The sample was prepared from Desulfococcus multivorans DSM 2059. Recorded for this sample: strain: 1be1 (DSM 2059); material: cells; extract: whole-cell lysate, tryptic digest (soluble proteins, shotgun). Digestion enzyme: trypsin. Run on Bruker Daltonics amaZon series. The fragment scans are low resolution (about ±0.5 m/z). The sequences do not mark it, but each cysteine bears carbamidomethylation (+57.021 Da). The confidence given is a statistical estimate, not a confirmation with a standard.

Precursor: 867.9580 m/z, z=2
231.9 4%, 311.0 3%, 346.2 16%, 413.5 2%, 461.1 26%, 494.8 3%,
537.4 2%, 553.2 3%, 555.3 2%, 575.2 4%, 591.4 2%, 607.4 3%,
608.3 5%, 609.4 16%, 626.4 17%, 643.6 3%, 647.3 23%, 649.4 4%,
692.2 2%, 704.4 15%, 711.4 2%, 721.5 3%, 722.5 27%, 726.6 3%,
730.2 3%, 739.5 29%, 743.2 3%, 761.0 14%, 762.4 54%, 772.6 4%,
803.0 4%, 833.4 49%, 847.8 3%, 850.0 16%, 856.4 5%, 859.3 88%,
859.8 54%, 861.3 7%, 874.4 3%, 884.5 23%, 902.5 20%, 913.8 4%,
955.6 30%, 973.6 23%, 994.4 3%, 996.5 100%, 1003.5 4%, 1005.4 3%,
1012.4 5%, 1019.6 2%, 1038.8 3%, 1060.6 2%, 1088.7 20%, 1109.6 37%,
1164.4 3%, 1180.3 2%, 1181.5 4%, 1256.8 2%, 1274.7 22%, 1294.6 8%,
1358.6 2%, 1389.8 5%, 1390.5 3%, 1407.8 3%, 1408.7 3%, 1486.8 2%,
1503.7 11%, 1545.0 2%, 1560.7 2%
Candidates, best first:
- TLLLNAIYADWDNGR (confidence 99%)
Explained intensity: 85%
Bond coverage: 11 of 14
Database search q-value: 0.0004
Protein match: VWFA-related domain-containing protein (dsmv_0693, S7UUE8)
Residues: 275-289
Taxon: Desulfococcus multivorans
Precursor neutral mass: 1733.901 Da
Assignments: 996.5 = y8 | 859.3 = p-H2O^2 | 859.8 = p-NH3^2 | 762.4 = y6 | 833.4 = y7 | 1109.6 = y9 | 955.6 = b9-H2O | 739.5 = b7 | 722.5 = b7-NH3 | 461.1 = y4 | 647.3 = y5 | 973.6 = b9 | 884.5 = b8-H2O | 1274.7 = b11 | 902.5 = b8 | 1088.7 = b10 | 626.4 = b6 | 609.4 = b6-NH3 | 346.2 = y3 | 704.4 = y12^2 | 761.0 = y13^2 | 1503.7 = b13 or y13-NH3 | 1294.6 = y11 | 1389.8 = b12 | 1408.7 = y12 isotope | 721.5 = b7-H2O | 1407.8 = y12 | 413.5 = a4 | 1060.6 = a10 | 1560.7 = b14 | 1486.8 = b13-NH3 | 1256.8 = b11-H2O | 537.4 = b5-H2O